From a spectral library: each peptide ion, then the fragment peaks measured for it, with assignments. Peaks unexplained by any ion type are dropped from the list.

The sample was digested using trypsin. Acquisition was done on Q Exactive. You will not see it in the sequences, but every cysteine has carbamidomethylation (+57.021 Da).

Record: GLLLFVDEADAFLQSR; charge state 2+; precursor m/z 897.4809
171.113 20 b2
175.119 9 y1
199.180 9 internal LL-CO
227.176 9 internal LL
233.165 8 internal LF-CO
261.161 14 internal LF
262.152 11 y2
284.198 98 b3
369.289 14 a4
390.210 11 y3
397.282 14 b4
503.294 15 y4
721.399 47 y6
836.426 31 y7
907.462 41 y8
1036.504 15 y9
1151.533 100 y10
1250.601 70 y11
Confidence in the match: 99%